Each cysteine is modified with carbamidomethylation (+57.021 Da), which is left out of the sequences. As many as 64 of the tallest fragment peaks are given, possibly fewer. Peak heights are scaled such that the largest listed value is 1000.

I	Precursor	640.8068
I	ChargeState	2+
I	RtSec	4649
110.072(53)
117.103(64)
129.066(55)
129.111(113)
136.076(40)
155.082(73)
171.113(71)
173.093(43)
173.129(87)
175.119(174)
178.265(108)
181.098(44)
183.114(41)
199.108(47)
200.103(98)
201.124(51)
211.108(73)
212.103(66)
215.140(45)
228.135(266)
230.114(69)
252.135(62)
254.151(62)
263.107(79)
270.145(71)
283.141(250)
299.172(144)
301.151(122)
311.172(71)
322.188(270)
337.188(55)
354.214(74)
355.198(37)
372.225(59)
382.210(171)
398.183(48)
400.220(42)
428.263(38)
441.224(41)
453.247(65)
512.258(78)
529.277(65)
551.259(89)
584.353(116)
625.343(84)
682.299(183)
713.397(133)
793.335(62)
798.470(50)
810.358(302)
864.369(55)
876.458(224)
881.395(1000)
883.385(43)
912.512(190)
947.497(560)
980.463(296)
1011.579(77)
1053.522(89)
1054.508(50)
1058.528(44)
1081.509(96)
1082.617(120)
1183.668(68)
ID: AGATVAQMNDFR
Confidence: 99%
Lower-ranked matches: n/a
Modifications: none | Chemical formula: C53H85N17O18S | Monoisotopic mass: 1279.5979 Da | Intensity explained: 54% | Backbone bonds with an ion: 9 of 11 | Organism: Rhizobium etli | Measured neutral mass: 1279.599 Da | Order not shown by the fragments: A1-G2, N9-D10
Ion assignments: b2 at 129.066; AT-H2O internal at 155.082; VA internal at 171.113; AT internal at 173.093; TV-CO internal at 173.129; y1 at 175.119; TV-H2O internal at 183.114; b3 at 200.103; TV internal at 201.124; GAT-H2O internal at 212.103; GAT internal at 230.114; b4-H2O at 283.141; VAQ internal at 299.172; b4 at 301.151; y2 at 322.188; a5 at 372.225; b5-H2O at 382.210; b5 at 400.220; b6-H2O at 453.247; y4 at 551.259; y5 at 682.299; y6-NH3 at 793.335; y6 at 810.358; y7-NH3 at 864.369; y7 at 881.395; y8 at 980.463; y9 at 1081.509

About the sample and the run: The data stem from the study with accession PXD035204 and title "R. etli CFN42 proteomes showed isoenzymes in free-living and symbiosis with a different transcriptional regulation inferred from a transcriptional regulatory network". The specimen is from Rhizobium etli CFN 42. Recorded for this sample: strain: CFN42; material: free-living cells; setting: free-living culture; time: 6 h growth; medium: minimal medium with ammonium chloride and succinate. Digestion: trypsin. The peptide ions were fragmented by HCD; the mass spectrometer was LTQ.